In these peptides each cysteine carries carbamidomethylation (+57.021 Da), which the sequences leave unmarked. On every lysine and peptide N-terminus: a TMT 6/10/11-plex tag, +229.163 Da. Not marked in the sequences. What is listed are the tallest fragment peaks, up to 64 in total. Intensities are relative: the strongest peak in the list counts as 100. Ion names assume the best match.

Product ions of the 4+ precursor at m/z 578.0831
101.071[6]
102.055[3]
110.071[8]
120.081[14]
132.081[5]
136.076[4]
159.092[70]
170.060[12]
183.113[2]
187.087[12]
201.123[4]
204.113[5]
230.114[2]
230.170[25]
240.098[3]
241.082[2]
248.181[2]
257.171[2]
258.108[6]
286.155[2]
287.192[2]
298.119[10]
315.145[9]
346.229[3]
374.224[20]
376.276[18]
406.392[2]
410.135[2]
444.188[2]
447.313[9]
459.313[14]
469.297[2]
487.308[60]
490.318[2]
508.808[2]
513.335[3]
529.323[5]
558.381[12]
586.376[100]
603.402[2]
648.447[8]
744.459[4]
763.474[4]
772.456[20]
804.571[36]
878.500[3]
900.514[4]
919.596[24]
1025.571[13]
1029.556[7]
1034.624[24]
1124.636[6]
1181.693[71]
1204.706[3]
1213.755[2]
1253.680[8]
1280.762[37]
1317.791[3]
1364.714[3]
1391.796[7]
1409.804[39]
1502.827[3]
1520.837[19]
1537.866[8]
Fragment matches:
y1 +K	376.276
y2 +A	447.313
y3 +K	804.571
y4 +D	919.596
y5 +D	1034.624
y6 +F	1181.693
y7 +V	1280.762
y8 +E	1409.804
y9 +Q	1537.866
b1 +G	287.192
b2 +S	374.224
b3 +I	487.308
b4 +V	586.376
b5 +W	772.456
b6 +Q	900.514
b7 +E	1029.556
y5-H2O++	508.808
y8-H2O	1391.796
y9-NH3	1520.837
b3-H2O	469.297
a2	346.229
a3	459.313
a4	558.381
a5	744.459
internal SI-H2O	183.113
internal SI	201.123
internal QE-CO	230.114
internal QE-H2O	240.098
internal QE	258.108
internal VW	286.155
internal WQ	315.145
internal WQE	444.188
imm. Q	101.071
imm. E	102.055
imm. F	120.081
imm. W	159.092
tag ion	230.170
Top hit: GSIVWQEVFDDKAK - firm, 99%
PTMs: only the fixed ones; Calculated monoisotopic mass: 2308.3036 Da; Precursor mass error: -0.1 ppm; Backbone bonds with an ion: 13 of 13; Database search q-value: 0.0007; Protein match: Beta-hexosaminidase subunit beta (HEXB, P07686); Measured neutral mass: 2308.303 Da

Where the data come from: The sample under study is from Homo sapiens. Recorded for this sample: material: esophageal biopsy; multiplexed: Barrett's esophagus, paired adjacent normal and non-Barrett's control biopsies. The digest was prepared with trypsin. MS used: Q Exactive HF-X. Multiply charged fragments may be listed at their singly charged m/z, since the data were charge-deconvoluted.